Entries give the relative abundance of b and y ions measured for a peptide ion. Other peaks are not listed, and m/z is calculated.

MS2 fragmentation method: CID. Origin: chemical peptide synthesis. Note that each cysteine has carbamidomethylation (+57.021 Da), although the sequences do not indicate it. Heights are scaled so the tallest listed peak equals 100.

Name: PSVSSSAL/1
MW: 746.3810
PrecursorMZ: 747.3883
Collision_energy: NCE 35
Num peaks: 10
284.160 16 b3
290.171 9 y3
371.193 38 b4
377.203 9 y4
458.225 25 b5
464.235 35 y5
545.257 49 b6
563.304 43 y6
616.294 100 b7
650.336 4 y7

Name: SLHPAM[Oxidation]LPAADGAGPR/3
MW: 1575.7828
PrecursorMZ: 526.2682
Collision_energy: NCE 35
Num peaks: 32
175.119 1 y1
272.172 5 y2
286.643 2 y6^2
322.162 3 y7^2
327.157 8 b6^2
329.193 34 y3
338.182 3 b3
383.699 53 b7^2
400.230 12 y4
406.206 100 y9^2
432.226 31 b8^2
435.235 4 b4
457.252 32 y5
462.749 18 y10^2
467.744 37 b9^2
503.263 71 b10^2
506.272 3 b5
560.776 41 b11^2
571.785 1 y12^2
572.279 39 y6
589.287 27 b12^2
620.311 5 y13^2
624.806 31 b13^2
643.316 35 y7
653.308 32 b6
688.841 3 y14^2
714.353 14 y8
766.392 68 b7
811.406 44 y9
924.490 1 y10
934.482 6 b9
1005.519 2 b10

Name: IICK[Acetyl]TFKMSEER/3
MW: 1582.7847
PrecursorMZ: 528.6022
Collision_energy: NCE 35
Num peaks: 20
175.119 1 y1
227.175 7 b2
260.622 1 y4^2
304.162 3 y2
326.142 1 y5^2
387.206 2 b3
390.189 3 y6^2
433.204 2 y3
463.724 1 y7^2
467.265 2 b7^2
514.247 8 y8^2
520.236 8 y4
599.300 6 y9^2
640.823 1 b10^2
651.277 5 y5
658.359 2 b5
679.316 100 y10^2
705.344 1 b11^2
735.858 22 y11^2
805.428 2 b6

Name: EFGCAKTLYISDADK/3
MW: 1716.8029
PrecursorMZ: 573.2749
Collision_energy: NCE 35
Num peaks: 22
277.118 6 b2
324.664 21 y6^2
333.177 5 y3
397.679 3 b7^2
406.195 59 y7^2
448.204 18 y4
454.221 4 b8^2
462.737 5 y8^2
513.261 5 y9^2
535.236 100 y5
565.208 5 b5
592.294 4 b10^2
612.827 10 y11^2
635.810 1 b11^2
648.320 75 y6
693.302 8 b6
721.353 26 y13^2
794.350 3 b7
811.383 65 y7
907.434 3 b8
924.467 3 y8
1070.498 1 b9

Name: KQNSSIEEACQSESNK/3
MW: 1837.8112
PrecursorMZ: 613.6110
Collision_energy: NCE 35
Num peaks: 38
229.622 4 b4^2
257.161 2 b2
261.156 11 y2
329.680 4 b6^2
346.664 6 y6^2
348.188 26 y3
371.204 6 b3
394.201 6 b7^2
426.679 32 y7^2
458.236 6 b4
458.722 19 b8^2
462.198 15 y8^2
477.230 26 y4
494.241 36 b9^2
526.719 19 y9^2
545.268 15 b5
564.262 58 y5
574.256 40 b10^2
591.241 45 y10^2
638.285 47 b11^2
647.783 2 y11^2
658.352 19 b6
681.801 19 b12^2
691.299 4 y12^2
692.321 28 y6
734.815 8 y13^2
746.323 47 b13^2
787.394 19 b7
789.839 13 b14^2
846.860 100 b15^2
852.352 51 y7
855.865 8 y15^2
916.437 13 b8
923.389 13 y8
987.474 19 b9
1052.431 8 y9
1147.505 6 b10
1181.474 2 y10

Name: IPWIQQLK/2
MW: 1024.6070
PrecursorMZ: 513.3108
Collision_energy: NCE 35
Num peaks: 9
211.144 3 b2
397.223 4 b3
408.242 8 y6^2
456.769 100 y7^2
629.398 8 y5
766.425 2 b6
815.477 18 y6
879.509 2 b7
912.530 5 y7

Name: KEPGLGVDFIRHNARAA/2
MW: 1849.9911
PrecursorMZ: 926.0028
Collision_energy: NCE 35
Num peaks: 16
502.273 1 y5
528.297 7 y9^2
639.332 9 y6
720.397 2 y13^2
748.908 2 y14^2
767.910 3 b14^2
796.420 12 b8
797.434 100 y15^2
845.960 5 b15^2
861.955 3 y16^2
881.479 7 b16^2
908.517 8 y8
1055.586 22 y9
1056.572 7 b10
1170.613 1 y10
1212.674 2 b11

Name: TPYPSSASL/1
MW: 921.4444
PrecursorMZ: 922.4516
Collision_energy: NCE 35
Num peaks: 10
362.171 3 b3
377.203 2 y4
459.224 1 b4
546.256 5 b5
561.288 100 y6
633.288 5 b6
704.325 14 b7
724.351 57 y7
791.357 9 b8
821.404 7 y8